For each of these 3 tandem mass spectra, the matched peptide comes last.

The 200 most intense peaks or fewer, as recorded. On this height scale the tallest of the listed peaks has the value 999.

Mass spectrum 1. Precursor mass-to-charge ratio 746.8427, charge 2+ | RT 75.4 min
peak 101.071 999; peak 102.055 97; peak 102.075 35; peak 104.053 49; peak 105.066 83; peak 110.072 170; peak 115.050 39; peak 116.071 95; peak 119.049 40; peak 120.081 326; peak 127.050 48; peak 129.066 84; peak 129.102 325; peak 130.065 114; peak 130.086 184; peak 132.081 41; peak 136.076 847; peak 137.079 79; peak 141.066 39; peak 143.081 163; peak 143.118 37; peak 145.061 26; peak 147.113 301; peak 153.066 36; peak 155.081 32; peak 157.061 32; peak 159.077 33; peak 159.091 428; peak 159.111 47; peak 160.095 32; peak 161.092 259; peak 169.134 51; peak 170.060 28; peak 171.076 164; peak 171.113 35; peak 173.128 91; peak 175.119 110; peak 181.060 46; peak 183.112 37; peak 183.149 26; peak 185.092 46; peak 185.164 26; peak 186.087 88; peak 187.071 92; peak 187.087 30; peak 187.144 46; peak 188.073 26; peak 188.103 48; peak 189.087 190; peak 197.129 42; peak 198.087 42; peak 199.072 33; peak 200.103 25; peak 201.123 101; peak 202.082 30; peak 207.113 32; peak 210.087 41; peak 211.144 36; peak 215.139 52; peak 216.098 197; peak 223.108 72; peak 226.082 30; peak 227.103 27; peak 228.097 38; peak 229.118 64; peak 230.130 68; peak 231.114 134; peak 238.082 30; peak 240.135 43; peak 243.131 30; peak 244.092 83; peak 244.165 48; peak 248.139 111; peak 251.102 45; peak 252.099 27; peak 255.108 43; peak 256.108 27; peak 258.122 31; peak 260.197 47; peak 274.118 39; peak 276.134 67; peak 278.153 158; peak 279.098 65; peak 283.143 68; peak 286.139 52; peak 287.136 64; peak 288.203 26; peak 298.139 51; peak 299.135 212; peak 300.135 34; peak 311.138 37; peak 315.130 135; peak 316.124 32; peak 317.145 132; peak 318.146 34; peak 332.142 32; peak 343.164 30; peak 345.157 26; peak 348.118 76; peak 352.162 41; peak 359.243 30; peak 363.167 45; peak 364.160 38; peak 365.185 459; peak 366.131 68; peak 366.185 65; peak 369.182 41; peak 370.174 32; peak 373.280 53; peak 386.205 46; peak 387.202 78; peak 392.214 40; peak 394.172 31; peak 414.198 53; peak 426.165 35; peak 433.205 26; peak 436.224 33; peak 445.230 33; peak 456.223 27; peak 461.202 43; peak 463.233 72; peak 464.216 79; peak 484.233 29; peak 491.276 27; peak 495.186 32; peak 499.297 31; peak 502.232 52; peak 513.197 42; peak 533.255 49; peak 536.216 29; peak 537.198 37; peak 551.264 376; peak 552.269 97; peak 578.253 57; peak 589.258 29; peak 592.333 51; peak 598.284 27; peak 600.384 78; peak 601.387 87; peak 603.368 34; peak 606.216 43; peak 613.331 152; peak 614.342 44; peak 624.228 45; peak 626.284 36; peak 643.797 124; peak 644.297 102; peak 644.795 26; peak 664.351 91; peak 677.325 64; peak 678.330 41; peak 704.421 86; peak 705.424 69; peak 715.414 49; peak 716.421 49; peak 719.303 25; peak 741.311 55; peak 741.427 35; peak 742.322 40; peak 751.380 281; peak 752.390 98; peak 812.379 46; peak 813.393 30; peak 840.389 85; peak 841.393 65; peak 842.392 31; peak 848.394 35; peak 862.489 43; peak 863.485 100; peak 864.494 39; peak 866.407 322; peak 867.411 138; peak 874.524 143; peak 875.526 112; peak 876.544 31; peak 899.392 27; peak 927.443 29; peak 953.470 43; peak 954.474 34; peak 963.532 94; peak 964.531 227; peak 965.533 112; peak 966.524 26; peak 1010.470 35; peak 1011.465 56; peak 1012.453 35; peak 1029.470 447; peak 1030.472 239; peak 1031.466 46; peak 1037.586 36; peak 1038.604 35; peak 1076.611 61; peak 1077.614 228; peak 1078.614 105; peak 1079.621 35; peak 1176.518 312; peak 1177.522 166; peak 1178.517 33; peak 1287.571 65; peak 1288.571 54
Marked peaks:
| m/z | ion |
|---|---|
| 101.071 | immonium Q |
| 102.075 | immonium Q isotope |
| 104.053 | immonium M |
| 120.081 | immonium F |
| 129.102 | y1-18 |
| 130.086 | y1-17 |
| 136.076 | immonium Y |
| 137.079 | immonium Y isotope |
| 147.113 | y1 |
| 159.091 | immonium W |
| 160.095 | immonium W isotope |
| 161.092 | a2 |
| 171.076 | b2-18 |
| 173.128 | internal SL-28 |
| 183.112 | internal SL-18 |
| 188.103 | internal SQ-28 |
| 189.087 | b2 |
| 198.087 | internal SQ-18 |
| 201.123 | internal SL |
| 216.098 | internal SQ |
| 248.139 | internal QF-28 |
| 251.102 | internal YD-28 |
| 256.108 | internal WS-18 |
| 274.118 | internal WS |
| 276.134 | internal QF |
| 278.153 | y2 |
| 279.098 | internal YD |
| 283.143 | internal FY-28 |
| 299.135 | b3-18 |
| 300.135 | b3-18 isotope |
| 311.138 | internal FY |
| 317.145 | b3 |
| 318.146 | b3 isotope |
| 345.157 | internal SQF-18 |
| 348.118 | internal YDS-18 |
| 363.167 | internal SQF |
| 365.185 | y3 |
| 366.131 | internal YDS |
| 366.185 | y3 isotope |
| 387.202 | internal SLW |
| 426.165 | internal FYD |
| 464.216 | b4 |
| 502.232 | internal DSLW |
| 513.197 | internal FYDS |
| 533.255 | y4-18 |
| 551.264 | y4 |
| 552.269 | y4 isotope |
| 643.797 | y10-18^2+ |
| 644.297 | y10-18^2+ isotope |
| 644.795 | y10-18^2+ 2nd isotope |
| 664.351 | y5 |
| 751.380 | y6 |
| 752.390 | y6 isotope |
| 848.394 | y7-18 |
| 866.407 | y7 |
| 867.411 | y7 isotope |
| 1011.465 | y8-18 |
| 1029.470 | y8 |
| 1030.472 | y8 isotope |
| 1287.571 | y10-17 |
| 1288.571 | y10-17 isotope |
Ranking:
1. TSQFYDSLWSMK [99%]
Bonds covered: 10 of 11
Measured neutral mass: 1491.671 Da

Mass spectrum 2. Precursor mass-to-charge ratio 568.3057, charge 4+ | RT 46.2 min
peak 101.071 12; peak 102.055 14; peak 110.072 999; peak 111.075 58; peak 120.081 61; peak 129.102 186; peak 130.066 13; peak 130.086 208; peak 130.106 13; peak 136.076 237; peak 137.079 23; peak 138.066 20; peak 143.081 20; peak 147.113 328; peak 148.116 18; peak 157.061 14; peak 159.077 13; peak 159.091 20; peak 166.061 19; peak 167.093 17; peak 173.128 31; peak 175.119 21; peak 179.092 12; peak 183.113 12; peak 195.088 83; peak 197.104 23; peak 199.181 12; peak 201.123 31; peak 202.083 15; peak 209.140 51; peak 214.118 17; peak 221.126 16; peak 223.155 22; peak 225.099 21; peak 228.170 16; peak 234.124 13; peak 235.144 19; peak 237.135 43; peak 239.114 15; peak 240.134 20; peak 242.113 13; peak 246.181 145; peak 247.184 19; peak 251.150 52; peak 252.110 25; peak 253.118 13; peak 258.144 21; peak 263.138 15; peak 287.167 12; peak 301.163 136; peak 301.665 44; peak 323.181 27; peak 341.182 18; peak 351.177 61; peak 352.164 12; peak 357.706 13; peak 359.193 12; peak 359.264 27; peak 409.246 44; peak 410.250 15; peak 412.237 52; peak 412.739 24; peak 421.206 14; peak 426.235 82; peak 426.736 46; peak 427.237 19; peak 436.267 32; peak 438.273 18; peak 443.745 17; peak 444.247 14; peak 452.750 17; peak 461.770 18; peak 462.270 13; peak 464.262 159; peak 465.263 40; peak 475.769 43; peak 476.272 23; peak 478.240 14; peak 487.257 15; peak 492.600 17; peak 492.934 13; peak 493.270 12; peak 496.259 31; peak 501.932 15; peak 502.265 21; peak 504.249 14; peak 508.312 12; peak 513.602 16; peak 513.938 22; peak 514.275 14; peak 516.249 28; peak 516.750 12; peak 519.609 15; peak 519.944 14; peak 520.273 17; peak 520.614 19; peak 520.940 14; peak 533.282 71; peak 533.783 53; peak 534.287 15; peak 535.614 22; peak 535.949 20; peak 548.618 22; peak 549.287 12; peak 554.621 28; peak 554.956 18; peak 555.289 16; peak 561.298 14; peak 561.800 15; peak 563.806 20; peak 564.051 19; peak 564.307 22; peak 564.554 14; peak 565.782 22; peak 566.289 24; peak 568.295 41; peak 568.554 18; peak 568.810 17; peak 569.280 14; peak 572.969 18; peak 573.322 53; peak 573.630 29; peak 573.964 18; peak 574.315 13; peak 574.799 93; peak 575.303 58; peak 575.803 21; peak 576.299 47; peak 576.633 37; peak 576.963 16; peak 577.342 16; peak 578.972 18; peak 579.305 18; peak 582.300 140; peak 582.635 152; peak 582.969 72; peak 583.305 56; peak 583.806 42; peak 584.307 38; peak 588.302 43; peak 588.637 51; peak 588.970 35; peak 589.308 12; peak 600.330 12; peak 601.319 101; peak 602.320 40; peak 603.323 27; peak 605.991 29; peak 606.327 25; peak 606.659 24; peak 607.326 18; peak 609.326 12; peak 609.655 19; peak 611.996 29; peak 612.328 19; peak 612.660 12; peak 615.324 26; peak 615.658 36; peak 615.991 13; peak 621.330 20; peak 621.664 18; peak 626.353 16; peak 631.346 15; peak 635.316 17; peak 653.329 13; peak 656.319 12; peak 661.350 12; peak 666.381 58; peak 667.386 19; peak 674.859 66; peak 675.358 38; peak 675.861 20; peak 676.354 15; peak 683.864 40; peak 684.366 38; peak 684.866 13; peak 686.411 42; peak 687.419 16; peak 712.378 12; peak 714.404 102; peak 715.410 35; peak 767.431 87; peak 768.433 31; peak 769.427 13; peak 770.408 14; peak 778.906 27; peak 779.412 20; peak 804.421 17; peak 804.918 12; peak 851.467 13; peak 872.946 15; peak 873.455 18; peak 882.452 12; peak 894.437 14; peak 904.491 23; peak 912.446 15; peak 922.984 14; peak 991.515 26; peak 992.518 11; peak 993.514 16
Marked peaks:
| m/z | ion |
|---|---|
| 110.072 | immonium H |
| 111.075 | immonium H isotope |
| 129.102 | y1-18 |
| 130.086 | y1-17 |
| 130.106 | y1-18 isotope |
| 136.076 | immonium Y |
| 137.079 | immonium Y isotope |
| 147.113 | y1 |
| 148.116 | y1 isotope |
| 159.077 | internal TG |
| 167.093 | a2 |
| 173.128 | internal IS-28 |
| 183.113 | internal IS-18 |
| 195.088 | b2 |
| 197.104 | internal SH-28 |
| 201.123 | internal IS |
| 209.140 | internal HV-28 |
| 214.118 | internal GGV |
| 223.155 | internal LH-28 |
| 225.099 | internal SH |
| 228.170 | y2-18 |
| 235.144 | internal VY-28 |
| 237.135 | internal HV |
| 239.114 | internal HT |
| 240.134 | internal GTV-18 |
| 246.181 | y2 |
| 247.184 | y2 isotope |
| 251.150 | internal LH |
| 252.110 | b3 |
| 258.144 | internal GTV |
| 263.138 | internal VY |
| 301.163 | b6^2+ |
| 301.665 | b6^2+ isotope |
| 323.181 | a4 |
| 351.177 | b4 |
| 352.164 | internal HVD |
| 357.706 | b7^2+ |
| 359.193 | internal TGTV |
| 409.246 | y3 |
| 410.250 | y3 isotope |
| 421.206 | internal GTVY |
| 426.235 | b8^2+ |
| 426.736 | b8^2+ isotope |
| 427.237 | b8^2+ 2nd isotope |
| 436.267 | a5 |
| 443.745 | y8-18^2+ |
| 444.247 | y8-18^2+ isotope |
| 452.750 | y8^2+ |
| 464.262 | b5 |
| 465.263 | b5 isotope |
| 475.769 | b9^2+ |
| 476.272 | b9^2+ isotope |
| 487.257 | y9-18^2+ |
| 496.259 | y9^2+ |
| 501.932 | b14^3+ |
| 502.265 | b14^3+ isotope |
| 508.312 | y4 |
| 519.609 | y14^3+ |
| 519.944 | y14^3+ isotope |
| 533.282 | b10^2+ |
| 533.783 | b10^2+ isotope |
| 534.287 | b10^2+ 2nd isotope |
| 535.614 | b15^3+ |
| 535.949 | b15^3+ isotope |
| 554.621 | b16^3+ |
| 554.956 | b16^3+ isotope |
| 555.289 | b16^3+ 2nd isotope |
| 563.806 | p-18^4+ |
| 564.051 | p-17^4+ |
| 564.307 | p-17^4+ isotope |
| 564.554 | p-17^4+ 2nd isotope |
| 573.322 | a6 |
| 574.799 | b11-18^2+ |
| 575.303 | b11-18^2+ isotope |
| 575.803 | b11-18^2+ 2nd isotope |
| 588.302 | b17^3+ |
| 588.637 | b17^3+ isotope |
| 588.970 | b17^3+ 2nd isotope |
| 589.308 | b17^3+ 3rd isotope |
| 601.319 | b6 |
| 602.320 | b6 isotope |
| 603.323 | b6 2nd isotope |
| 621.330 | b18^3+ |
| 621.664 | b18^3+ isotope |
| 631.346 | b12-18^2+ |
| 666.381 | y6 |
| 667.386 | y6 isotope |
| 674.859 | b13-18^2+ |
| 675.358 | b13-18^2+ isotope |
| 675.861 | b13-18^2+ 2nd isotope |
| 683.864 | b13^2+ |
| 684.366 | b13^2+ isotope |
| 684.866 | b13^2+ 2nd isotope |
| 686.411 | a7 |
| 687.419 | a7 isotope |
| 714.404 | b7 |
| 715.410 | b7 isotope |
| 767.431 | y7 |
| 768.433 | y7 isotope |
| 778.906 | y14^2+ |
| 779.412 | y14^2+ isotope |
| 851.467 | b8 |
| 872.946 | b17-18^2+ |
| 873.455 | b17-18^2+ isotope |
| 904.491 | y8 |
| 991.515 | y9 |
| 992.518 | y9 isotope |
Ranking:
1. HGGVLHIHVDTISHTGTVYVK [99%]
Bonds covered: 18 of 20
Measured neutral mass: 2269.194 Da

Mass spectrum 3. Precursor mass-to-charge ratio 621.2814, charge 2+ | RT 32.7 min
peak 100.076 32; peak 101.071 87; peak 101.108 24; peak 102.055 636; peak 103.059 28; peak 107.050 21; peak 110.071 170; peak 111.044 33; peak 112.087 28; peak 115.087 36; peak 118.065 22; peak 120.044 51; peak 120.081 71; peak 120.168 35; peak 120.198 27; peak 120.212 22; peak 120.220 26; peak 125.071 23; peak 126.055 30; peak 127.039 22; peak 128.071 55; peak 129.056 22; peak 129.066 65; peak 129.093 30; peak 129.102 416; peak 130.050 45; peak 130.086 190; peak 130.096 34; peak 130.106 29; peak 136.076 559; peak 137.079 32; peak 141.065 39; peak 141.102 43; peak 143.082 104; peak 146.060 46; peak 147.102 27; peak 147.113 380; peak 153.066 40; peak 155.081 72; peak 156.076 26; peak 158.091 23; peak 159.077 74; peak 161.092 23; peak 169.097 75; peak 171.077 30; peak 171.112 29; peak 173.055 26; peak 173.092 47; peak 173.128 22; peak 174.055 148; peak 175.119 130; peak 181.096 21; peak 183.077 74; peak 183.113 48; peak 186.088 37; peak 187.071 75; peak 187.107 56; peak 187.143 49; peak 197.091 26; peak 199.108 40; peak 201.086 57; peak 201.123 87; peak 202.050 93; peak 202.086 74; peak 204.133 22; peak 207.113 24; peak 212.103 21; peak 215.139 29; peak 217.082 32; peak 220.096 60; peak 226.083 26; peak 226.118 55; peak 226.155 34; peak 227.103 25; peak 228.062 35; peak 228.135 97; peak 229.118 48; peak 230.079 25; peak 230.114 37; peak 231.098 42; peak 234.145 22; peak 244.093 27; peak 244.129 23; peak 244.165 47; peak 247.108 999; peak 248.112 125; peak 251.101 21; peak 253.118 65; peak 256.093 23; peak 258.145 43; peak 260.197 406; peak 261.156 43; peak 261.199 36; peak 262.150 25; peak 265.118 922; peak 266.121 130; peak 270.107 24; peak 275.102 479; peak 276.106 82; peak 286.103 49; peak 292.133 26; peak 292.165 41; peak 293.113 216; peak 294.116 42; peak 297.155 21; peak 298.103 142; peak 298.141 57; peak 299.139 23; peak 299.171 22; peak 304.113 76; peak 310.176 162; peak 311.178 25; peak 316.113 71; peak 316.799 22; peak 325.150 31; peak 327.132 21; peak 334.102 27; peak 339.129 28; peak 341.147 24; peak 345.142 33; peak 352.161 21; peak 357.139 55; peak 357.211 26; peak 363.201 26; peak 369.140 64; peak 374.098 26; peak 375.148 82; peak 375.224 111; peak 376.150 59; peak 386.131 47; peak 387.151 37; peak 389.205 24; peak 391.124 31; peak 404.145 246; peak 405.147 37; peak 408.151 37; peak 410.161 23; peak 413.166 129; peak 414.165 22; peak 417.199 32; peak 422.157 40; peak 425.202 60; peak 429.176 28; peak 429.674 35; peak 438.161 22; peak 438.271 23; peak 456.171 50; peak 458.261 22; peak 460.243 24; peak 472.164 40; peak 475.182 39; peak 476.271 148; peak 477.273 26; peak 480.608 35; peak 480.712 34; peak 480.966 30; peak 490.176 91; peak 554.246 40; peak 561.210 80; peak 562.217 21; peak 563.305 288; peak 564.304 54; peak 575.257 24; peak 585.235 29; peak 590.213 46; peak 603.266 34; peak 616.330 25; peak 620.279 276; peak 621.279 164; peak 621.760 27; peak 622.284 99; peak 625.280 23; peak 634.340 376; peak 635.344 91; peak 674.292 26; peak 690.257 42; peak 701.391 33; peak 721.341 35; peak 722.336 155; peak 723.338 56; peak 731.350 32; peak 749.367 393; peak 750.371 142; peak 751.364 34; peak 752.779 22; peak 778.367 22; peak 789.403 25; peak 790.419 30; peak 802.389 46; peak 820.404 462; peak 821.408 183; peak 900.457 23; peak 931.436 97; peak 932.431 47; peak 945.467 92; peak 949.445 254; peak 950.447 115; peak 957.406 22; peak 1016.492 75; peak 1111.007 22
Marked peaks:
| m/z | ion |
|---|---|
| 101.108 | immonium K |
| 102.055 | a1 |
| 103.059 | a1 isotope |
| 129.102 | y1-18 |
| 130.086 | y1-17 |
| 136.076 | immonium Y |
| 137.079 | immonium Y isotope |
| 141.065 | internal AS-18 |
| 147.113 | y1 |
| 159.077 | internal AS |
| 173.092 | internal EA-28 |
| 183.077 | internal EA-18 |
| 187.071 | internal AD |
| 201.086 | internal EA |
| 201.123 | internal DI-28 |
| 217.082 | internal TD |
| 229.118 | internal DI |
| 260.197 | y2 |
| 261.199 | y2 isotope |
| 265.118 | a2 |
| 266.121 | a2 isotope |
| 275.102 | b2-18 |
| 276.106 | b2-18 isotope |
| 286.103 | internal STD-18 |
| 293.113 | b2 |
| 294.116 | b2 isotope |
| 298.103 | internal EAD-18 |
| 304.113 | internal STD |
| 316.113 | internal EAD |
| 345.142 | internal ADAS |
| 357.211 | y3-18 |
| 375.148 | internal DAST |
| 375.224 | y3 |
| 387.151 | internal EADA |
| 404.145 | b3-18 |
| 405.147 | b3-18 isotope |
| 417.199 | internal STDI |
| 422.157 | b3 |
| 458.261 | y4-18 |
| 475.182 | b4-18 |
| 476.271 | y4 |
| 477.273 | y4 isotope |
| 563.305 | y5 |
| 564.304 | y5 isotope |
| 590.213 | b5-18 |
| 616.330 | y6-18 |
| 621.279 | p^2+ |
| 634.340 | y6 |
| 635.344 | y6 isotope |
| 731.350 | y7-18 |
| 749.367 | y7 |
| 750.371 | y7 isotope |
| 802.389 | y8-18 |
| 820.404 | y8 |
| 821.408 | y8 isotope |
| 931.436 | y9-18 |
| 932.431 | y9-18 isotope |
| 949.445 | y9 |
| 950.447 | y9 isotope |
Ranking:
1. EYEADASTDIK [99%]
Bonds covered: 9 of 10
Measured neutral mass: 1240.548 Da

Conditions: Taxon: Drosophila melanogaster. enzyme=trypsin. Instrument and fragmentation method: Q Exactive, HCD.